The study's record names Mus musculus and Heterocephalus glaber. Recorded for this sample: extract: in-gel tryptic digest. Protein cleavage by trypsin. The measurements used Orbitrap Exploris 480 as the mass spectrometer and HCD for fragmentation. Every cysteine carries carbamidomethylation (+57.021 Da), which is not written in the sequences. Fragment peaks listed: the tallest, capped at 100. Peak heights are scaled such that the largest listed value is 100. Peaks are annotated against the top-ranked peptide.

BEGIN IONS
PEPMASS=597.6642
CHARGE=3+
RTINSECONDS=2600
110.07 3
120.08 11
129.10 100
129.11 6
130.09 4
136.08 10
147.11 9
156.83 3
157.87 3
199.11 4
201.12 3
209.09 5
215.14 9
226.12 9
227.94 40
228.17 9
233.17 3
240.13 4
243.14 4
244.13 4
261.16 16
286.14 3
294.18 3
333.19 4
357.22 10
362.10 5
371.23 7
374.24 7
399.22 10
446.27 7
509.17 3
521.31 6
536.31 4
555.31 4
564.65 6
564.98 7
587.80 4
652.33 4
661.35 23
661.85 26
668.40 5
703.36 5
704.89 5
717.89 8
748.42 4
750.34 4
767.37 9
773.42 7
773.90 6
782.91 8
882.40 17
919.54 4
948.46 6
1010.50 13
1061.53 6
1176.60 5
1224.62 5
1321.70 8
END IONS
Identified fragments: 147.11 -> y1, 261.16 -> y2, 374.24 -> y3, 521.31 -> y4, 767.37 -> y6, 882.40 -> y7, 1010.50 -> y8, 1224.62 -> y10, 1321.70 -> y11, 661.35 -> y11(2+), 717.89 -> y12(2+), 564.65 -> y14(3+), 228.17 -> b2, 357.22 -> b3, 668.40 -> b6, 129.10 -> y1-H2O, 130.09 -> y1-NH3, 244.13 -> y2-NH3, 750.34 -> y6-NH3, 652.33 -> y11-H2O(2+), 773.42 -> y13-H2O(2+), 773.90 -> y13-NH3(2+), 362.10 -> int DMD, 371.23 -> int KEL, 509.17 -> int DMDF, 120.08 -> Imm-F, 564.98 -> y14(3+) isotope, 661.85 -> y11(2+) isotope
Suggested sequence: VKELPTLKDMDFLNK (very high)
Modified residues: none
Precursor error: +3.3 ppm
Backbone bonds with an ion: 13 of 14
Measured neutral mass: 1789.971 Da